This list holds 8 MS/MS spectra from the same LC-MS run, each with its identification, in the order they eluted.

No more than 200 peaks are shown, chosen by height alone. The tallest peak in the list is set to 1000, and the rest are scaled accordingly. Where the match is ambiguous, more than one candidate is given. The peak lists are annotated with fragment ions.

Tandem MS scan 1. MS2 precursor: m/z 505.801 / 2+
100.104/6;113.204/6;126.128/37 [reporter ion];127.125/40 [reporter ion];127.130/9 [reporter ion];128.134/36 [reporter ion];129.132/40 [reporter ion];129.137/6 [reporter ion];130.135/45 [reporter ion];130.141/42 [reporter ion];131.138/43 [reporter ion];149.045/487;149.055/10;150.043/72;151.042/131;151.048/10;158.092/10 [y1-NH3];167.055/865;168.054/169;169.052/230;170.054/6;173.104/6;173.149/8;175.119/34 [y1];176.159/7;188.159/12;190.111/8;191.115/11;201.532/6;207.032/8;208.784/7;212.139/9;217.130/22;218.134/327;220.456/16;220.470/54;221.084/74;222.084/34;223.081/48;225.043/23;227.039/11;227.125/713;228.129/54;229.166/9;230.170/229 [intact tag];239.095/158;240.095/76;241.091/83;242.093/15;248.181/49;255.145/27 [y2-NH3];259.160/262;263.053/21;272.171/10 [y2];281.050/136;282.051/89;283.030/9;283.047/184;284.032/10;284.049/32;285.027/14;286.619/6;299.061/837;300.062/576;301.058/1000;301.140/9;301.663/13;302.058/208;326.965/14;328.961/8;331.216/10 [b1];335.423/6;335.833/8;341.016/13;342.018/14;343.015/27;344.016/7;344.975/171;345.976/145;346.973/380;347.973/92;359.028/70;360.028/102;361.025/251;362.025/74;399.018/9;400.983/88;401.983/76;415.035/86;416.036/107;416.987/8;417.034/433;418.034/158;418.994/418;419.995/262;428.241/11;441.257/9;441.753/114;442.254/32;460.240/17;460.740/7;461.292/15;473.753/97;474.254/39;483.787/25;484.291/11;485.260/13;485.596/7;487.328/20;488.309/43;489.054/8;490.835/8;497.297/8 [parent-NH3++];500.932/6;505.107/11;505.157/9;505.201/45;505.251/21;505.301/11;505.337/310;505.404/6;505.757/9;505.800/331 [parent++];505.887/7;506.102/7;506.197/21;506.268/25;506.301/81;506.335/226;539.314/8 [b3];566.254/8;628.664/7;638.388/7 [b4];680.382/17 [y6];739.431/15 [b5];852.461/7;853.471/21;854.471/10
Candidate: [TMT6plex]-THAVTPR [0.90]
Molecular formula: C41[13C]4H76N13[15N]O12 | Share of listed intensity explained: 8% | Cleavages seen: 5 of 6 | Protein: Hydroxylamine oxidase (E8L03_02115, A0ABX6NC93) | Protein positions: 329-335 | Species: Oceanidesulfovibrio marinus

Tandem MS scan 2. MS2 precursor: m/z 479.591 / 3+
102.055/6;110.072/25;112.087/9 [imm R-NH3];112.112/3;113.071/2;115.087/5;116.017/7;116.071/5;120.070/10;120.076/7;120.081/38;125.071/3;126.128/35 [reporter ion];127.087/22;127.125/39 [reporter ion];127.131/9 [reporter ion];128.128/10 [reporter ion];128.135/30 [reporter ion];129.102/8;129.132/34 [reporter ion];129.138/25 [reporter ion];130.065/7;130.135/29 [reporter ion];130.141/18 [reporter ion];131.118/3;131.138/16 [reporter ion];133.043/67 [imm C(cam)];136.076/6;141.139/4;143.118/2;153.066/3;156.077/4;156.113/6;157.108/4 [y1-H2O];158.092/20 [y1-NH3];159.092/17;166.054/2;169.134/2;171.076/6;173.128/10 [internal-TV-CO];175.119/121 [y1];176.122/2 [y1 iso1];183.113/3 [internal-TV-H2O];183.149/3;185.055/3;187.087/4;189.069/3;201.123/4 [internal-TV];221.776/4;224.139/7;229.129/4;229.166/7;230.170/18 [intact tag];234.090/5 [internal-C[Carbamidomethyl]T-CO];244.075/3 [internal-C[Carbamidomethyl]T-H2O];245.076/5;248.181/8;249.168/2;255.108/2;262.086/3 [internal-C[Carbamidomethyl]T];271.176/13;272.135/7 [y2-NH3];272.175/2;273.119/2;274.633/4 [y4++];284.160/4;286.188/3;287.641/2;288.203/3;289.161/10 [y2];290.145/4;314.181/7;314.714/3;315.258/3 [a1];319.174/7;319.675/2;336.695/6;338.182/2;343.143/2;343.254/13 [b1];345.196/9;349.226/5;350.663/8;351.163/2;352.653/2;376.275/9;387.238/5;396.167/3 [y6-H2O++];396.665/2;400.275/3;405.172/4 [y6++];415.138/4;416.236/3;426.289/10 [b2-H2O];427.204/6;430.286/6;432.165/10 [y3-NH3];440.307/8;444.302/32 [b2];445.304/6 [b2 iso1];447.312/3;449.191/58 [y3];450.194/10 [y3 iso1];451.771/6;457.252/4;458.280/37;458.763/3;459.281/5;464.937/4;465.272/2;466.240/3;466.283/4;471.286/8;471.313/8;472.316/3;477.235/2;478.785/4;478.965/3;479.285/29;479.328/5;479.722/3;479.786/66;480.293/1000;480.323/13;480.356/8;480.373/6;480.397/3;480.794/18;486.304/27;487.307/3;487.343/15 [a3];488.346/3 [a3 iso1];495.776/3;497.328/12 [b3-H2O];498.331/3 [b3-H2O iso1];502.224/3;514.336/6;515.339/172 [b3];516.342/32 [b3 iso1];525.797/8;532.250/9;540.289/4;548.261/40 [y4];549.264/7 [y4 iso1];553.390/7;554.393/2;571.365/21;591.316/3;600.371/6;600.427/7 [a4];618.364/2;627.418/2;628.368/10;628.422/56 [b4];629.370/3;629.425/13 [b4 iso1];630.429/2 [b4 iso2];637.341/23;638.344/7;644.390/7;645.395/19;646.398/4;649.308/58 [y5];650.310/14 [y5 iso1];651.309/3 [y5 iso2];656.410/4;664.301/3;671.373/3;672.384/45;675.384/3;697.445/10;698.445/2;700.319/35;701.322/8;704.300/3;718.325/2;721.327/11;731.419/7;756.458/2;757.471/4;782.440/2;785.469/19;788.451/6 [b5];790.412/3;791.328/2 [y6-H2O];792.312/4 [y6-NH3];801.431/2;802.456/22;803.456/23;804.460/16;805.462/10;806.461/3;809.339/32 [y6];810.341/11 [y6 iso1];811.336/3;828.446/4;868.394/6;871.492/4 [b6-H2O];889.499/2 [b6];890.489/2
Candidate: [TMT6plex]-LTAIC[Carbamidomethyl]TVC[Carbamidomethyl]NR [0.99]
Molecular formula: C56[13C]4H106N17[15N]O18S2 | Share of listed intensity explained: 36% | Cleavages seen: 9 of 9 | Protein: Hydrogenase iron-sulfur subunit (DQK91_16365, A0A6P1ZGL7) | Protein positions: 107-116 | Species: Oceanidesulfovibrio marinus

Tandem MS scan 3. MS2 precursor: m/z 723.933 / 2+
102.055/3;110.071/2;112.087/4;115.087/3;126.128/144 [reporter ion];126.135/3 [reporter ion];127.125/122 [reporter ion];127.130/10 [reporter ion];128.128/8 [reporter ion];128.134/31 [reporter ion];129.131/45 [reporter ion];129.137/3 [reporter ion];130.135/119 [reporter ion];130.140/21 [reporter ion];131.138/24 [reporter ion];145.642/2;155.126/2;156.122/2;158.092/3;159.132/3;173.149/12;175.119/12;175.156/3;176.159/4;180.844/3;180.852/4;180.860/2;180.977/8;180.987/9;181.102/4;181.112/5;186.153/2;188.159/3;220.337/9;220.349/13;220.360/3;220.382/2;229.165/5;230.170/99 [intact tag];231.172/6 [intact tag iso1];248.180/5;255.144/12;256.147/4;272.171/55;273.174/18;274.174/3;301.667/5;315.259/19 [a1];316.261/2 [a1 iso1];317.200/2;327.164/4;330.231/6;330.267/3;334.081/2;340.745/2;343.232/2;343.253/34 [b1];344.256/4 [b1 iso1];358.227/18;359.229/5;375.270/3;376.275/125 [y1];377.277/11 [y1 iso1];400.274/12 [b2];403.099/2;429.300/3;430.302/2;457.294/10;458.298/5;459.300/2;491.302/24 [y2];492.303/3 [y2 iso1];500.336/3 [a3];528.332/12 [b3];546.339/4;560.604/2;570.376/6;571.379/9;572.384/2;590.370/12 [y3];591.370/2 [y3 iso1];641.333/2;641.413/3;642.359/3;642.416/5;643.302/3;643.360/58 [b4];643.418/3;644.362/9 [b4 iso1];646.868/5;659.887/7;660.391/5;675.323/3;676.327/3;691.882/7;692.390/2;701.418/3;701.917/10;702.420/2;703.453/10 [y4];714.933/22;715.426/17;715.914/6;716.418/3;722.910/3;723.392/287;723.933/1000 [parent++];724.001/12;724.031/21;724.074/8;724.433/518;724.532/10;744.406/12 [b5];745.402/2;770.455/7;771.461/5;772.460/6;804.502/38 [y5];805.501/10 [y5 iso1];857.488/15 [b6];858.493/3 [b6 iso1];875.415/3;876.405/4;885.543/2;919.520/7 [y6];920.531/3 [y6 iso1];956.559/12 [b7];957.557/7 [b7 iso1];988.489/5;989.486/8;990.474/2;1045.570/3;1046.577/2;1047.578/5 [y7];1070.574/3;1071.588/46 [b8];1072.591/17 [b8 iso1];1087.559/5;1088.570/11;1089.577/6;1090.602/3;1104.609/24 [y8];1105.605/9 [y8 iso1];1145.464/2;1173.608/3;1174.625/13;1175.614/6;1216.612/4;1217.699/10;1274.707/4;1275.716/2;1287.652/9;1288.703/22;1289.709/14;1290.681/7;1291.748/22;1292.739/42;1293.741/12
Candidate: [TMT6plex]-LGQDTLVDK[TMT6plex] [0.99]
Molecular formula: C58[13C]8H113N13[15N]2O20 | Share of listed intensity explained: 59% | Cleavages seen: 8 of 8 | Protein: Large ribosomal subunit protein bL35 (rpmI, A0A6P1ZNS5) | Protein positions: 44-52 | Species: Oceanidesulfovibrio marinus

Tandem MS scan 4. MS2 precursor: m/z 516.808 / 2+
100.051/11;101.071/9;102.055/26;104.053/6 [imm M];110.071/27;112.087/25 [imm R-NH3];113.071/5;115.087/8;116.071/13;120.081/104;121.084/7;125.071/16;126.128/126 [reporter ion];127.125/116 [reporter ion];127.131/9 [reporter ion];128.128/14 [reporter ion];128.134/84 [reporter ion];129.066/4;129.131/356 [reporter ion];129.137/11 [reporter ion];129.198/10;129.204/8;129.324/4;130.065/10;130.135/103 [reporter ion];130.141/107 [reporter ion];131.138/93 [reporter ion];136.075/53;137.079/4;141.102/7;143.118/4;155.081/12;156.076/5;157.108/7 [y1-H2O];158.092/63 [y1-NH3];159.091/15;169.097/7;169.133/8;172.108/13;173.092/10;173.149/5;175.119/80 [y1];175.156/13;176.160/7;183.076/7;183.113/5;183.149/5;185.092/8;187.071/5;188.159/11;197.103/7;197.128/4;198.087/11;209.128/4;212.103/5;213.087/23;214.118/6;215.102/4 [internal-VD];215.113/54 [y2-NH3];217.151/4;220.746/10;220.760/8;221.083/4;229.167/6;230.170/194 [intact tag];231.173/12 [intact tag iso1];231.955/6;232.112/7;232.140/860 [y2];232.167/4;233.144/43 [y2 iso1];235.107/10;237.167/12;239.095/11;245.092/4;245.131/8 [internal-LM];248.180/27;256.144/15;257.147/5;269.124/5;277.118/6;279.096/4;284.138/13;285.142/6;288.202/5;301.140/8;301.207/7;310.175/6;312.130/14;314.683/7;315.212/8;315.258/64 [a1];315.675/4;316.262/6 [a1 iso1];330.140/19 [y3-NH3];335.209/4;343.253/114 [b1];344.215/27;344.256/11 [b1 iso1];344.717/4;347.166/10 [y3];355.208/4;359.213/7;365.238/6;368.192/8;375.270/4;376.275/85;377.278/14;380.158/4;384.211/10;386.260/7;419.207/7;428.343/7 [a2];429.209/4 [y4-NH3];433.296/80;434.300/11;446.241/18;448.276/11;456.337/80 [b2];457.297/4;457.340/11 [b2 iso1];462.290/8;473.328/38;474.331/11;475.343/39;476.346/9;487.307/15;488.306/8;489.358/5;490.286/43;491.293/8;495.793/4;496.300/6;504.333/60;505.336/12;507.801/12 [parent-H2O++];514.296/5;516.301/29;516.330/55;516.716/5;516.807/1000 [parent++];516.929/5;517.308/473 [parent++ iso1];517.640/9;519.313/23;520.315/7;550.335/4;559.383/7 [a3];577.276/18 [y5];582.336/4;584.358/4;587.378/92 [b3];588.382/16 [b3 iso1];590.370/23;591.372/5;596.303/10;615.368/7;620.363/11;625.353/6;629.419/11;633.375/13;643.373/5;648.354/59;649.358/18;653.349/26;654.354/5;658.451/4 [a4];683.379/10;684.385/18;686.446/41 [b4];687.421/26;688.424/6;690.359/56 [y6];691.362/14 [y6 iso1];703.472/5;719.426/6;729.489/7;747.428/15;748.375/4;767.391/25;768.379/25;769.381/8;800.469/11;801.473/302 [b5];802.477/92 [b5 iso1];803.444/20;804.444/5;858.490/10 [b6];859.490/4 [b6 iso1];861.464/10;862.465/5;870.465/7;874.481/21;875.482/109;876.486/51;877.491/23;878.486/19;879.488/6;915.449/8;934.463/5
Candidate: [TMT6plex]-ILMVDGR [0.99]
Molecular formula: C42[13C]4H82N11[15N]O12S | Share of listed intensity explained: 69% | Cleavages seen: 6 of 6 | Protein: Uncharacterized protein (E8L03_20605, A0ABX6NKF5) | Protein positions: 375-381 | Species: Oceanidesulfovibrio marinus

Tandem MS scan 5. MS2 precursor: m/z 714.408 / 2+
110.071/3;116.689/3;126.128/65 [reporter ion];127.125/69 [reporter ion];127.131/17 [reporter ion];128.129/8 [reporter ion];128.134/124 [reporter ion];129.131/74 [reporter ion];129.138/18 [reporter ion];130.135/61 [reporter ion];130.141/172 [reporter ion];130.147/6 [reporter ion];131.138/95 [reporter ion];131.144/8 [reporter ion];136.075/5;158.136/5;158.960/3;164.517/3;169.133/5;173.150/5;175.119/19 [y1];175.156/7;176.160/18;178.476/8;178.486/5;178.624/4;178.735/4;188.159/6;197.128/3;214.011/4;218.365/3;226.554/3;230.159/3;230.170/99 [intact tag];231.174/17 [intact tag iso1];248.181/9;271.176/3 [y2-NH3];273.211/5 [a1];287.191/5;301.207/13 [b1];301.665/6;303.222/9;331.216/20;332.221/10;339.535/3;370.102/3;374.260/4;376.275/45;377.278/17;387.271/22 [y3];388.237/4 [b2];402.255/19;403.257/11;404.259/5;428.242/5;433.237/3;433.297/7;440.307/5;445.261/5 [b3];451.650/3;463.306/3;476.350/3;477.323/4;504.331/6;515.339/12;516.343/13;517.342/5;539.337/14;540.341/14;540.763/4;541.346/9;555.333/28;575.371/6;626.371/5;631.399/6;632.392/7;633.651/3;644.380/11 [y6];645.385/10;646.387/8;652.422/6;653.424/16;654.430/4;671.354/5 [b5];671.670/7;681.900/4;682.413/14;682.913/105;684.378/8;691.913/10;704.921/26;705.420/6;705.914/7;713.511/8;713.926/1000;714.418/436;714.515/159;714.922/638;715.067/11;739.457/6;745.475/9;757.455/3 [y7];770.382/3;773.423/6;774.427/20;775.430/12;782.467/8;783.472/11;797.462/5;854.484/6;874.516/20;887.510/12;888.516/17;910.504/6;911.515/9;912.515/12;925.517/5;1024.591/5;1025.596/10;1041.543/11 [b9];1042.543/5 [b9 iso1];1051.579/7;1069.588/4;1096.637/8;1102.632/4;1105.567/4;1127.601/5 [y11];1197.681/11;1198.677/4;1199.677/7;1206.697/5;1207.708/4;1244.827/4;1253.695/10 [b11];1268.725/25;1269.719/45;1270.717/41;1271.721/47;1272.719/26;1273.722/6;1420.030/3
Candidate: [TMT6plex]-ASGPEIAADVLR [0.90]
Molecular formula: C59[13C]4H107N16[15N]O20 | Share of listed intensity explained: 22% | Cleavages seen: 7 of 11

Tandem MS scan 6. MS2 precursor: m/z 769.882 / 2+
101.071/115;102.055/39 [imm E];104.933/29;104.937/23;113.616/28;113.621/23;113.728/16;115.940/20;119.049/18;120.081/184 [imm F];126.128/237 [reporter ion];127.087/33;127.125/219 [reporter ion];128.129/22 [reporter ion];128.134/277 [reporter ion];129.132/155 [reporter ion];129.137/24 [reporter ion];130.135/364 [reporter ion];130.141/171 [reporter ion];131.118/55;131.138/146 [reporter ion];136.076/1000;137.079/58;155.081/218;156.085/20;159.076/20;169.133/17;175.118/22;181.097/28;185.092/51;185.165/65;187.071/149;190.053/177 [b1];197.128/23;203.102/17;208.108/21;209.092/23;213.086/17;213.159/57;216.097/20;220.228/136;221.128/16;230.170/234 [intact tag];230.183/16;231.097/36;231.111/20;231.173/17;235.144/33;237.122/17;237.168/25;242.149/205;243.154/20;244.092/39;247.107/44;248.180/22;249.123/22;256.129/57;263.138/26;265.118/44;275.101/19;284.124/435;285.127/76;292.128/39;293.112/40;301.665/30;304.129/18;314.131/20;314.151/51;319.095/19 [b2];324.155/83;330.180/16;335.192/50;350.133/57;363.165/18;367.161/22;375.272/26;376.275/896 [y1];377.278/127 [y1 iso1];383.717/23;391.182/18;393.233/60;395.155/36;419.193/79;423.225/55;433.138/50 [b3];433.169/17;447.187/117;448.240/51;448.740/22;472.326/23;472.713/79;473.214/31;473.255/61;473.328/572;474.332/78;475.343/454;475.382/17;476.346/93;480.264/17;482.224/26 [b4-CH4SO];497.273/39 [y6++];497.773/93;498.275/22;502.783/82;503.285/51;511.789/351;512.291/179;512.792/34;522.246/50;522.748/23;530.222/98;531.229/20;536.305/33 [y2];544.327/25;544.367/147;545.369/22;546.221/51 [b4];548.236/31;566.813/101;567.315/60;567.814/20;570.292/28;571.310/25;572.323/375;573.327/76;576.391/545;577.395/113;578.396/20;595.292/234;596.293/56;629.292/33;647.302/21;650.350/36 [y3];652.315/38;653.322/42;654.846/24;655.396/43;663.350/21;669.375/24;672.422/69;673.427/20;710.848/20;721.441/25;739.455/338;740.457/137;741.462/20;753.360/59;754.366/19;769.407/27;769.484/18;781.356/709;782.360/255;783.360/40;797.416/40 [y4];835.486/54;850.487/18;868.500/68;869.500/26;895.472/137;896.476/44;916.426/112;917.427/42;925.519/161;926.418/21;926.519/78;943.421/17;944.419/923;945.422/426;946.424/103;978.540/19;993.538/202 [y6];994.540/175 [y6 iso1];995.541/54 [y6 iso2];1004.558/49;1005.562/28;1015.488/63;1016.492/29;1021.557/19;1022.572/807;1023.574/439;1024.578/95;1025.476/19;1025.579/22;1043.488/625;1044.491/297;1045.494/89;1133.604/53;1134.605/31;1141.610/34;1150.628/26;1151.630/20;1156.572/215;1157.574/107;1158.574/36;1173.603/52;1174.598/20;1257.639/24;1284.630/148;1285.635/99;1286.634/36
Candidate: [Acetyl]-M[Oxidation]ENIPVFNC[Carbamidomethyl]K[TMT6plex] [0.90]
Molecular formula: C64[13C]4H108N15[15N]O20S2 | Share of listed intensity explained: 19% | Cleavages seen: 8 of 9 | Protein: Glutamine synthetase (DQK91_03950, A0A6P1ZJN8) | Protein positions: 1-10 | Species: Oceanidesulfovibrio marinus
Probable co-eluting peptide: [TMT6plex]-YSDGEYVLQPGEYTVK[TMT6plex], 3+, precursor 769.40. Ions: 475.343 is y2; 480.264 is b2; 576.391 is y3; 595.292 is b3; 652.315 is b4; 739.455 is y4; 781.356 is b5; 868.500 is y5; 925.519 is y6; 944.419 is b6; 1022.572 is y7; 1043.488 is b7; 1150.628 is y8; 1156.572 is b8; 1284.630 is b9

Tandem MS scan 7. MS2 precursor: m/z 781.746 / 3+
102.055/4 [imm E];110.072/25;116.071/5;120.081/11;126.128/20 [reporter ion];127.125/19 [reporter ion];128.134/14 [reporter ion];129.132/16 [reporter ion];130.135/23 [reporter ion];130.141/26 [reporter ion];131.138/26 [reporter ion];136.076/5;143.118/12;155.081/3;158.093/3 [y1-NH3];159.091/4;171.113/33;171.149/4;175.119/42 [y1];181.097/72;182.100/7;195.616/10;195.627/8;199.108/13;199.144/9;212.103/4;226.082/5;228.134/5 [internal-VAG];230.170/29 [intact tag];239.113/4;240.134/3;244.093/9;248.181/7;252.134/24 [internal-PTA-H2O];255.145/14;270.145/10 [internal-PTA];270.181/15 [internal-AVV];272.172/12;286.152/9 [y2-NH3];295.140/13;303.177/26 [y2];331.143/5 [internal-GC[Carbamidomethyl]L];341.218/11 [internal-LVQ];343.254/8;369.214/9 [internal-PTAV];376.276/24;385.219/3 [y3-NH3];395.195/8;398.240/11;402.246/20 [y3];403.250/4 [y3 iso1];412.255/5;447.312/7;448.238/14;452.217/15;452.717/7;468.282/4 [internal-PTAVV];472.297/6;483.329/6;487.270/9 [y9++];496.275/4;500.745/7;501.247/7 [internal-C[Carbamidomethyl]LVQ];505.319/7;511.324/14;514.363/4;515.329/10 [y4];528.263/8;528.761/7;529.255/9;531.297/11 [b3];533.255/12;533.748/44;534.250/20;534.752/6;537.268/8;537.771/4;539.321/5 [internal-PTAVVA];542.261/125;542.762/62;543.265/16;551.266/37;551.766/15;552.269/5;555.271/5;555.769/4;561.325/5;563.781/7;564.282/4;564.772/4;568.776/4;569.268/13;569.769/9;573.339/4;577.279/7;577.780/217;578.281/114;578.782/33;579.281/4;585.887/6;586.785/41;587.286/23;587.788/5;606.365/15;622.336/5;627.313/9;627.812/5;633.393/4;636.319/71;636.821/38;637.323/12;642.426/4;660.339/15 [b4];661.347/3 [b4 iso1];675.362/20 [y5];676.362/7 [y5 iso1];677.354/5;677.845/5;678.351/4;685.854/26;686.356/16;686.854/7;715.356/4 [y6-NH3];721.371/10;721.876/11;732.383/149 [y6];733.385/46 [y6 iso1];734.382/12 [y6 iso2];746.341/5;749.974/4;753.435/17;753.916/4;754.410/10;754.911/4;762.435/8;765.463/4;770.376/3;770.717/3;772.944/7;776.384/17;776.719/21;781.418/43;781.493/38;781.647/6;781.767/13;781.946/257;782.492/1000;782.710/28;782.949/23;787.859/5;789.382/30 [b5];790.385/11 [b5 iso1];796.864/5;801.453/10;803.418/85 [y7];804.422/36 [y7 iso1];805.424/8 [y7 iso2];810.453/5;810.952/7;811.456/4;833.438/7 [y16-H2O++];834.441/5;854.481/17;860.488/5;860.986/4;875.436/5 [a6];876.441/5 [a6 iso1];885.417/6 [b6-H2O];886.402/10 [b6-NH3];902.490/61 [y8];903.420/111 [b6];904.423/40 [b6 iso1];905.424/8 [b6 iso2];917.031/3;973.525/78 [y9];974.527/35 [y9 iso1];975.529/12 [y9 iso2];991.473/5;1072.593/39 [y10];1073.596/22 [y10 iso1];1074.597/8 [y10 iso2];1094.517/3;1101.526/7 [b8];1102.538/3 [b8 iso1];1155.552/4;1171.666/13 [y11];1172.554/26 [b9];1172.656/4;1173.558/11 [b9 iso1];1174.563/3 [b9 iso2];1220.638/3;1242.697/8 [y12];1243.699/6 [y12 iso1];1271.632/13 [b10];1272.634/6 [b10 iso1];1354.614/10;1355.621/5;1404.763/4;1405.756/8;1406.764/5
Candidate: [TMT6plex]-TAEEENPTAVVAVAGC[Carbamidomethyl]LVQR [0.99]
Molecular formula: C96[13C]4H168N27[15N]O34S | Share of listed intensity explained: 30% | Cleavages seen: 16 of 19 | Protein: Ribosomal protein uS12 methylthiotransferase RimO (rimO, A0A6P1ZP16) | Protein positions: 69-88 | Species: Oceanidesulfovibrio marinus

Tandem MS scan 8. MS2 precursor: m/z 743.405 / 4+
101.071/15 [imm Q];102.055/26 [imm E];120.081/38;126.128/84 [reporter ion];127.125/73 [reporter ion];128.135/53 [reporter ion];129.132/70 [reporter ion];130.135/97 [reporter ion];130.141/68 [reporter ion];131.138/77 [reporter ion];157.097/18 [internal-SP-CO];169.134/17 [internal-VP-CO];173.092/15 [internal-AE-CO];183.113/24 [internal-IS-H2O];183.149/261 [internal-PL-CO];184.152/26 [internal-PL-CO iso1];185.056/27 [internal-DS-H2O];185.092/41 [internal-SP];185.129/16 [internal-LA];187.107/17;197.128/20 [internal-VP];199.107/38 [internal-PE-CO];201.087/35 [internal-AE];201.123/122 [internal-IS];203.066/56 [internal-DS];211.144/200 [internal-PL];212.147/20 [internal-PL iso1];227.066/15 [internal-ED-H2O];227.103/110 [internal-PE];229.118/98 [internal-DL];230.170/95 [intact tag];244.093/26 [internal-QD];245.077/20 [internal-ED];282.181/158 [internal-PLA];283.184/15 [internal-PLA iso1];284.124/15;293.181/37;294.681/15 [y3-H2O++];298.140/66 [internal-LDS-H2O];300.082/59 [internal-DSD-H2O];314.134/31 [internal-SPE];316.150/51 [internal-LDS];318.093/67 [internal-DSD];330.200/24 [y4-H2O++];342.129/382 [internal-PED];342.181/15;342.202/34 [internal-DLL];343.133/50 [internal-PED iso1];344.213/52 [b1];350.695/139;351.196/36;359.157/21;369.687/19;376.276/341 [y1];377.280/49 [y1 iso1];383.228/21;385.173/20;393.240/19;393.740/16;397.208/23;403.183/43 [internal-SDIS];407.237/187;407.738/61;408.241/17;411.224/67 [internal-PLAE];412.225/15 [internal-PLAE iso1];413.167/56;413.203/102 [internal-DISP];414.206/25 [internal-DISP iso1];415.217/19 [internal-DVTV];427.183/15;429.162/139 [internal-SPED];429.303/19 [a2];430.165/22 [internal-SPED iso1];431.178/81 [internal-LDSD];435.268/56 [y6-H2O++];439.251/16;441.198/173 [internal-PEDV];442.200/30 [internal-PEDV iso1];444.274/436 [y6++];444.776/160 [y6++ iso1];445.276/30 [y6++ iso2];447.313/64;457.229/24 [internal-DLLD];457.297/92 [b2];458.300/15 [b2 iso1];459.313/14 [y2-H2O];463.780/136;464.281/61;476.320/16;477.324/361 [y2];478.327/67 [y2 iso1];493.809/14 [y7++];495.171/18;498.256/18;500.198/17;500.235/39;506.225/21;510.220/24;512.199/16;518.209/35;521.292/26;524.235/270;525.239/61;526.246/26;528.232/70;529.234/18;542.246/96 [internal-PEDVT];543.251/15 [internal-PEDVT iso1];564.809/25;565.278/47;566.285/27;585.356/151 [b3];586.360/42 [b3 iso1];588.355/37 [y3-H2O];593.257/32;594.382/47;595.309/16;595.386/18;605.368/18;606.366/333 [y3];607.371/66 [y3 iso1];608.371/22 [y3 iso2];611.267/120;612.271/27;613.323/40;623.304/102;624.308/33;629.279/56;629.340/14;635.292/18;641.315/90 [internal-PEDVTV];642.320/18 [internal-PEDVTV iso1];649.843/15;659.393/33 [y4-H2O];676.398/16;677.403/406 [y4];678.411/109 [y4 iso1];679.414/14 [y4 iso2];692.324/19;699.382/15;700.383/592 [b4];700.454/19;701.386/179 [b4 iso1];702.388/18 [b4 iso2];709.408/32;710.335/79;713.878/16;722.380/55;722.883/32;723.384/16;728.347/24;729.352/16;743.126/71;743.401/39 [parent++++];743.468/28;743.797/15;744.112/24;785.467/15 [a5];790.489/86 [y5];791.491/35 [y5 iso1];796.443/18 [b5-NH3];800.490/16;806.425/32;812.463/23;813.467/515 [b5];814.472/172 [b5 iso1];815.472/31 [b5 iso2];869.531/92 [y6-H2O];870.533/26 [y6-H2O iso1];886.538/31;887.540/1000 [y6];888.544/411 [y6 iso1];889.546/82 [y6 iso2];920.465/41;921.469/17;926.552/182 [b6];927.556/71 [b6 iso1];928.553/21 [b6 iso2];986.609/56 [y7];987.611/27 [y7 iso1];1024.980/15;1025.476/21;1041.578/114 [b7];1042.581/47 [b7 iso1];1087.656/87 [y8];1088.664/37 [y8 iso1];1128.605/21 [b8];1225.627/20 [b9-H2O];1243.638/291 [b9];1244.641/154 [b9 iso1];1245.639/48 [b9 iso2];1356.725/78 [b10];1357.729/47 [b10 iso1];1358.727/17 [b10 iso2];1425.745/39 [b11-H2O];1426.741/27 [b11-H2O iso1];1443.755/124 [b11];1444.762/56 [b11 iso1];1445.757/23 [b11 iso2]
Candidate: [TMT6plex]-NIQDLLDSDISPEDVTVPLAETK[TMT6plex] [0.99]
Molecular formula: C124[13C]8H218N28[15N]2O46 | Share of listed intensity explained: 79% | Cleavages seen: 19 of 22 | Protein: MinD/ParA family protein (DQK91_20840, A0A6P1ZDY4) | Protein positions: 61-83 | Species: Oceanidesulfovibrio marinus

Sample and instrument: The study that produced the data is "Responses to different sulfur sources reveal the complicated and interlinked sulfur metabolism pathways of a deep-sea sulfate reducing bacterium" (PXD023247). Source species: Oceanidesulfovibrio marinus. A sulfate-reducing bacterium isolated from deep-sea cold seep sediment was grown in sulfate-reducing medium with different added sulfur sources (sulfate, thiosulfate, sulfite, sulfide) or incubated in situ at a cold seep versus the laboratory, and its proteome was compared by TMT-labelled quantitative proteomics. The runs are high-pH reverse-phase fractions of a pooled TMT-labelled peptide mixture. The sample: run type: fraction series; strain: CS1; material: cells. Protease for the digest: trypsin. Mass spectrometer Q Exactive Plus, fragmentation HCD.